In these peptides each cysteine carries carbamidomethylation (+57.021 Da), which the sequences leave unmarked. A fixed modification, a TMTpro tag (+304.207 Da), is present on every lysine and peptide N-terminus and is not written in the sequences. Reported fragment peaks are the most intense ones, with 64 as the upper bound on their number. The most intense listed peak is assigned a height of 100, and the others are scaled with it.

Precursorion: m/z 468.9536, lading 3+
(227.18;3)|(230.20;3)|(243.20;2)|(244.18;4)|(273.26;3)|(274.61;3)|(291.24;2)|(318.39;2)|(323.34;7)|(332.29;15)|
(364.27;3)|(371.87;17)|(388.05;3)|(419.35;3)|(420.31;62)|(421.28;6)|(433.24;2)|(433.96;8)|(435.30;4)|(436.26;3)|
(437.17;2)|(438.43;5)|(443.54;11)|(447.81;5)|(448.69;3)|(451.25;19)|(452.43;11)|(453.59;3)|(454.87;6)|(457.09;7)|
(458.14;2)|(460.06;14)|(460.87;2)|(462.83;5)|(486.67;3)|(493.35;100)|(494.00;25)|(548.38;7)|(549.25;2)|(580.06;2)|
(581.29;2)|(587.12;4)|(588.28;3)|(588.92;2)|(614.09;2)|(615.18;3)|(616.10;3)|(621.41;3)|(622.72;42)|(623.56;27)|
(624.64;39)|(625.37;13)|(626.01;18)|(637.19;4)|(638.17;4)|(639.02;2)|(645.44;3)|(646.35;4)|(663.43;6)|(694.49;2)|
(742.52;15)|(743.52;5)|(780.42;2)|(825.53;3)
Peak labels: 451.25 = y1 +K | 548.38 = y2 +P | 742.52 = y4 +PP | 493.35 = y6²⁺ +SR | 420.31 = b1 +D | 663.43 = b3 +SR | 332.29 = b3²⁺ | 646.35 = b3-NH3 | 371.87 = y4²⁺ or b4-H2O²⁺ | 421.28 = b1 M+1 | 549.25 = y2 M+1 | 743.52 = y4 M+1
Putative IDs:
1. DSRPPPK | good
Calculated monoisotopic mass: 1403.8382 Da; Precursor mass error: +0.6 ppm; Share of listed intensity explained: 43%; Cleavages seen: 4 of 6; Neutral mass: 1403.839 Da

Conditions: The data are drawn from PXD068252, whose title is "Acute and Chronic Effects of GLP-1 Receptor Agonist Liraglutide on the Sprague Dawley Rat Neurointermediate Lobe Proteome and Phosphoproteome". The sample material stems from Rattus norvegicus. Sample conditions: material: neurointermediate lobe of pituitary; strain: Sprague Dawley; fraction: 10. Peptides were produced with trypsin as the protease. Acquisition details: instrument Orbitrap Fusion Lumos, fragmentation CID. Fragment masses are of low resolution, good to about 0.5 m/z.